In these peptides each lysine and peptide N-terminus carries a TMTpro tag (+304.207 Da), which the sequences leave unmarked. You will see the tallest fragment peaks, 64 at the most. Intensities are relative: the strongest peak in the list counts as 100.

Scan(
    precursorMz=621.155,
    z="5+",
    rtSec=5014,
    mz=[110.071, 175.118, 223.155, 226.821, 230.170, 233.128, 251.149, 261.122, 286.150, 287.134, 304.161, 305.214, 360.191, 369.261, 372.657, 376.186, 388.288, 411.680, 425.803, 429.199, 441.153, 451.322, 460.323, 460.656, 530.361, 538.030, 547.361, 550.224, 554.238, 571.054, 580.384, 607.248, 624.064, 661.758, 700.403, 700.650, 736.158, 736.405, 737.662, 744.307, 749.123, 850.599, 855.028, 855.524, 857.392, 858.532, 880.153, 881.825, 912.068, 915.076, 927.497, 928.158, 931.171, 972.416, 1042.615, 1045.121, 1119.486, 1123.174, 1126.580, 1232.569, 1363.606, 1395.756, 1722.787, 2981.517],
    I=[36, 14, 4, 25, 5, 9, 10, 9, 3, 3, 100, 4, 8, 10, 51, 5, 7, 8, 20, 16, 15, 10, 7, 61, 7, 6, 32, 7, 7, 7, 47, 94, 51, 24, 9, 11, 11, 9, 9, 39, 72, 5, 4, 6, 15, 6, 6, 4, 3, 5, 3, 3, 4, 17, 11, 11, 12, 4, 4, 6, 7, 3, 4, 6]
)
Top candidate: KLPKPYVMLFDLHGMDER
Probability: 99%
Modified residues: only the fixed ones; Elemental formula: C124[13C]21H232N28[15N]6O35S2; Intensity explained: 80%; Order not fixed by the main ion series: P3-K4, P5-Y6, M15-D16
Peak identities: imm. H 110.071, y1 175.118, int. LH-CO 223.155, int. PY-CO 233.128, int. LH 251.149, int. PY 261.122, y2-H2O 286.150, y2-NH3 287.134, y2 304.161, tag ion 305.214, int. PYV 360.191, b1(2+) 369.261, y6(2+) 372.657, int. LFD 376.186, b2(2+) 425.803, y7(2+) 429.199, int. HGMD 441.153, b4(3+) 460.656, int. PK 530.361, b6(3+) 547.361, y4 550.224, b7(3+) 580.384, y5 607.248, b8(3+) 624.064, b9(3+) 661.758, y6 744.307, b11(3+) 749.123, b2 850.599, y7 857.392, y8 972.416, y9 1119.486, b11(2+) 1123.174, y16(2+) 1126.580, y10 1232.569, y11 1363.606, y14 1722.787

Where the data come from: The digest was prepared with trypsin. Instrument | Orbitrap Fusion Lumos.